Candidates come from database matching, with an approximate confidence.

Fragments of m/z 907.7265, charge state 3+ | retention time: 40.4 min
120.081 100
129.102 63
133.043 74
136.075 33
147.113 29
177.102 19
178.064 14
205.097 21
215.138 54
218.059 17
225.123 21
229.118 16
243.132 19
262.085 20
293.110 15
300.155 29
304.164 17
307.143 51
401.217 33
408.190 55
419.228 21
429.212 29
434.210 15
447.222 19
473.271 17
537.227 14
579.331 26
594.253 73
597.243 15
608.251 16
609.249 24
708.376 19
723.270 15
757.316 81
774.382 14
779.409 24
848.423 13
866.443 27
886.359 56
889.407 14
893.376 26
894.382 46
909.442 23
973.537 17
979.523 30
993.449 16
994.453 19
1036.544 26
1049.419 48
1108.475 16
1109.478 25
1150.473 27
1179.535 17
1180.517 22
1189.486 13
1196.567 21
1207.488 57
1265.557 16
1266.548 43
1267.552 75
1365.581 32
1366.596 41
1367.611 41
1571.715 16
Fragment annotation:
147.113 y1
307.143 y2
408.190 y3
537.227 y4
594.253 y5
757.316 y6
886.359 y7
1049.419 y8
1150.473 y9
1207.488 y10
1365.581 y12
579.331 b5
708.376 b6
779.409 b7
866.443 b8
979.523 b9
1036.544 b10
1196.567 b11
1571.715 b15
129.102 y1-H2O
1189.486 y10-H2O
848.423 b8-H2O
1179.535 b11-NH3
177.102 internal FG-CO
205.097 internal FG
218.059 internal GC(cam)
229.118 internal VE
262.085 internal TC(cam)
300.155 internal VEA
304.164 internal GFV
447.222 internal FVEA
120.081 immonium F
133.043 immonium C(cam)
136.075 immonium Y
1366.596 y12 M+1
Likeliest peptide: KFGFVEASLGC(cam)C(cam)GTGTYEYGETC(cam)K
Match probability: 99%
Chemical formula: C117H173N29O40S3; Mass error: +0.7 ppm; Matched intensity: 63%; Neutral mass: 2720.158 Da

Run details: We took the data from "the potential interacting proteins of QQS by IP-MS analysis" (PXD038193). Sample organism: Arabidopsis thaliana. Sample details: material: anthers; time: flower stage 12-15; genotype: QQS overexpression (35S:QQS-Flag); extract: anti-FLAG immunoprecipitation. Protease used: trypsin. Instrument and fragmentation method: LTQ, HCD.